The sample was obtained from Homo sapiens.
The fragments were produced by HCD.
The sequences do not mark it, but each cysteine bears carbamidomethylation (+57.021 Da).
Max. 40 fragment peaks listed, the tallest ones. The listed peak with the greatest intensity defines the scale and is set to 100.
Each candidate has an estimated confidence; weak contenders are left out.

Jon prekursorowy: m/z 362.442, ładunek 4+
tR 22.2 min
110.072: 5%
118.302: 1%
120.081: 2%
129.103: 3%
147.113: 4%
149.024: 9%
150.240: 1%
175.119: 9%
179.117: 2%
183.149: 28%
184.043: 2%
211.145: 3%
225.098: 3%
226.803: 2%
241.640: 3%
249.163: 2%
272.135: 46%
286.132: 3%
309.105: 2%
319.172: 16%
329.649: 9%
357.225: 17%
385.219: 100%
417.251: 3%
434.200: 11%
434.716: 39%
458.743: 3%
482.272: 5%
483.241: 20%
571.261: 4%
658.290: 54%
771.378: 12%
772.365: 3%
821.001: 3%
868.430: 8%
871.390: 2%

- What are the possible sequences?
  - RDLPPPISHDGSR 0.99

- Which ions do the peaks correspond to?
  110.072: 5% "imm(H)"
118.302: 1% "?"
120.081: 2% "?"
129.103: 3% "?"
147.113: 4% "?"
149.024: 9% "?"
150.240: 1% "?"
175.119: 9% "y1"
179.117: 2% "?"
183.149: 28% "int(LP-CO)"
184.043: 2% "?"
211.145: 3% "int(LP)"
225.098: 3% "int(SH)"
226.803: 2% "?"
241.640: 3% "b4^2"
249.163: 2% "?"
272.135: 46% "b2"
286.132: 3% "y5^2"
309.105: 2% "?"
319.172: 16% "y3"
329.649: 9% "y6^2"
357.225: 17% "a3"
385.219: 100% "b3"
417.251: 3% "?"
434.200: 11% "y4"
434.716: 39% "y8^2"
458.743: 3% "?"
482.272: 5% "b4"
483.241: 20% "y9^2"
571.261: 4% "y5"
658.290: 54% "y6"
771.378: 12% "y7"
772.365: 3% "?"
821.001: 3% "?"
868.430: 8% "y8"
871.390: 2% "?"